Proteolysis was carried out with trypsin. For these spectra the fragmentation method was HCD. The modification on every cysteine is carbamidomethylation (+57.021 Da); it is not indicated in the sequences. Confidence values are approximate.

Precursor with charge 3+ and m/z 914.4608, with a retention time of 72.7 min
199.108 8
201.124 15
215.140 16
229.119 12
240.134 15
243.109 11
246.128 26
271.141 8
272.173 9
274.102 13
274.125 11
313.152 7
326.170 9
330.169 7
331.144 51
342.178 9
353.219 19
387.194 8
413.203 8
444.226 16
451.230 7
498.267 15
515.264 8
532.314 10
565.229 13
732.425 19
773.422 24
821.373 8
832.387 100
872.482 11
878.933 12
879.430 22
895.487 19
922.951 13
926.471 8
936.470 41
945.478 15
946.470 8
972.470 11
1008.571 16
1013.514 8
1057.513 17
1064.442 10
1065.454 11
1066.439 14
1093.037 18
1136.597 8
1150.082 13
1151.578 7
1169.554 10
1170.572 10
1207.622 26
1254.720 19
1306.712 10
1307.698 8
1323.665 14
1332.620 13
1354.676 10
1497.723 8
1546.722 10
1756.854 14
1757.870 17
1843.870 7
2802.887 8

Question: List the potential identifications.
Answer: {"GICILAGNVSPIDVYSHIPGICEEK": "almost certain, 99%"}

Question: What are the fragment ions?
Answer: 243.109 [internal AGN], 271.141 [internal GNV], 326.170 [internal PID], 331.144 [b3], 342.178 [internal AGNV], 413.203 [internal SPID], 444.226 [b4], 565.229 [y4], 832.387 [y7], 878.933 [y15^2+], 879.430 [y15^2+ 13C], 945.478 [y8], 1057.513 [y19^2+], 1093.037 [y20^2+], 1169.554 [y10], 1332.620 [y11], 1546.722 [y13], 1756.854 [y15], 1757.870 [y15 13C], 1843.870 [y16]

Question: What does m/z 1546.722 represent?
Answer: The peak at m/z 1546.722 comes from y13, that is, the last 13 residues (DVYSHIPGICEEK), charge 1+.